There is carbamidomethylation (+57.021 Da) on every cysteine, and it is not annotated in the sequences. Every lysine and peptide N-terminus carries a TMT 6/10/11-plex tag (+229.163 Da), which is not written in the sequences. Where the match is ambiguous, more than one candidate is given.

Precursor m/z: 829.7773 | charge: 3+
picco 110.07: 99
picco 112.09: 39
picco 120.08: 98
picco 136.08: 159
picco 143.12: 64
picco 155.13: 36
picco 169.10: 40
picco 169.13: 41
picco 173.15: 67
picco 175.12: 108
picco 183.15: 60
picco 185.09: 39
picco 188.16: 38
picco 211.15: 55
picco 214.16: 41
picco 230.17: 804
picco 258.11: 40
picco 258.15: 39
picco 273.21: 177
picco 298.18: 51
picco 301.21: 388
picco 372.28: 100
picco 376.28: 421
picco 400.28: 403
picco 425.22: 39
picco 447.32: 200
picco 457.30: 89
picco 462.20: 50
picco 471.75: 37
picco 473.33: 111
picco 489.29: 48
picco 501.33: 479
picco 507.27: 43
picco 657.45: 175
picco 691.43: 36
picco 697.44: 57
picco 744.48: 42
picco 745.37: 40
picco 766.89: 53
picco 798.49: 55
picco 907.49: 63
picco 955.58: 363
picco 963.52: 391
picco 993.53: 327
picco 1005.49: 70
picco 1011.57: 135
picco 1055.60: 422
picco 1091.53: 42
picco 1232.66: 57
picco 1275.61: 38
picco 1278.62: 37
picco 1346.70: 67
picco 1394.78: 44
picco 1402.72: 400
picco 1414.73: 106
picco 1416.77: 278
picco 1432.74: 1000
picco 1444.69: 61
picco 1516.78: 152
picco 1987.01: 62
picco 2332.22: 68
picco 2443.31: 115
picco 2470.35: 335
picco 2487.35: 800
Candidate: AVTPVTAADPLNDPNSPLAK plus a calcium ion in place of two protons (+37.947 Da), site not determined
Match probability: 90%
Not ruled out: n/a
Taxon: Cupriavidus necator; Neutral mass: 2486.310 Da
Fragment assignments: 183.15 (internal-PL-CO); 185.09 (internal-SP); 211.15 (internal-PL); 230.17 (intact tag); 258.11 (internal-AAD); 273.21 (a1); 298.18 (internal-VTP); 301.21 (b1); 372.28 (a2); 376.28 (y1); 400.28 (b2); 447.32 (y2); 473.33 (a3); 501.33 (b3); 657.45 (y4); 697.44 (b5); 744.48 (y5); 798.49 (b6); 955.58 (y7); 1055.60 (b9); 1091.53 (y8-NH3); 1414.73 (y11-H2O); 1432.74 (y11); 1987.01 (y17)

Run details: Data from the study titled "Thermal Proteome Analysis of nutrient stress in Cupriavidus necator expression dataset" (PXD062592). Derived from Cupriavidus necator H16. The sample: strain: H16; material: cells. Proteolysis: trypsin. MS instrument: Q Exactive. Multiply charged fragments may be listed at their singly charged m/z, since the data were charge-deconvoluted.